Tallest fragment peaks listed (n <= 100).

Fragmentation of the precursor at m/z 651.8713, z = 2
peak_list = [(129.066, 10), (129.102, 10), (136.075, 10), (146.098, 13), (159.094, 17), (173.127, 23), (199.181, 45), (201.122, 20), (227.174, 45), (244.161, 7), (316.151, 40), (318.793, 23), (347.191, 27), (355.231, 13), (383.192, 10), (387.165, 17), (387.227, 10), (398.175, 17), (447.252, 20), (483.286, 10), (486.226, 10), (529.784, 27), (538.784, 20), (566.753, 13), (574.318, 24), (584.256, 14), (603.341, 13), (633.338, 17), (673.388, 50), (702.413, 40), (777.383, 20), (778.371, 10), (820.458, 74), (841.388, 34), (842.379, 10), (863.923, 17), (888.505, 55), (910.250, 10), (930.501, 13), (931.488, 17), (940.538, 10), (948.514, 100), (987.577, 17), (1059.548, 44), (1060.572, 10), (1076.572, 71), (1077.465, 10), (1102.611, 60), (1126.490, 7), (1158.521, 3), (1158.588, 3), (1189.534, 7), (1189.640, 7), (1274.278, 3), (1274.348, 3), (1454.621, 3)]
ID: LLQQFVNIAEK 0.99
Elemental formula: C60H99N15O17
Calculated monoisotopic mass: 1301.7343 Da
Precursor error: -4.8 ppm
Intensity explained: 48%
Bond coverage: 7 of 10
Observed mass: 1301.728 Da
Fragment ions:
y3: 347.19
y5: 574.32
y6: 673.39
y7: 820.46
y8: 948.51
y9: 1076.57
y9 2+: 538.78
y10: 1189.64
b2: 227.17
b3: 355.23
b4: 483.29
y1-H2O: 129.10
y8-H2O: 930.50
y8-NH3: 931.49
y9-NH3: 1059.55
y9-H2O 2+: 529.78
a2: 199.18

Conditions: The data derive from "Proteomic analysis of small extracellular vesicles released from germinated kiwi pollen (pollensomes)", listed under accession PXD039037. Species of origin: Actinidia chinensis. The sample was digested using trypsin. Instrument for these spectra: TripleTOF 6600.